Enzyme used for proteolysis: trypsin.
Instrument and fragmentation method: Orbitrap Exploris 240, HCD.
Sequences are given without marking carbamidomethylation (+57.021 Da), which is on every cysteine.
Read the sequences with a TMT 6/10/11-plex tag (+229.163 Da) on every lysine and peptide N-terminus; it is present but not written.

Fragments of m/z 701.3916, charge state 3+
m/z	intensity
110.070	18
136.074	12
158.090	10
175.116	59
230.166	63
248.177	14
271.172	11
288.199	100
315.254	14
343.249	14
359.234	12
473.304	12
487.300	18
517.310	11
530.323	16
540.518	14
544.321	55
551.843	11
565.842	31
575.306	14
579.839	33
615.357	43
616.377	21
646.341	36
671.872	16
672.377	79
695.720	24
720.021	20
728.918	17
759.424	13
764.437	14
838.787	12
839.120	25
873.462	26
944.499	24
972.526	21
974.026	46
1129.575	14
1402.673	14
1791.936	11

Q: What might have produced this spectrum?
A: IKSGENAANIASELAR
Match probability: 0.95

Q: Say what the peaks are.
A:
| m/z | ion |
|---|---|
| 158.090 | y1-NH3 |
| 175.116 | y1 |
| 230.166 | cleaved tag |
| 315.254 | a1 |
| 343.249 | b1 |
| 359.234 | y3 |
| 487.300 | b5 2+ |
| 544.321 | b6 2+ |
| 575.306 | y5 |
| 579.839 | b7 2+ |
| 615.357 | b8 2+ |
| 646.341 | y6 |
| 672.377 | b9 2+ |
| 695.720 | precursor-NH3 3+ |
| 728.918 | b10 2+ |
| 759.424 | y7 |
| 764.437 | b11 2+ |
| 873.462 | y8 |
| 944.499 | y9 |
| 1129.575 | y11 |
| 1402.673 | y14 |

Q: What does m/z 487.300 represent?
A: The peak at m/z 487.300 comes from b5 2+, that is, the first 5 residues (IKSGE), charge 2+.

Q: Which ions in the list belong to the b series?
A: b1, b5, b6, b7, b8, b9, b10 and b11.

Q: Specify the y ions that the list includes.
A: y1, y3, y5, y6, y7, y8, y9, y11 and y14.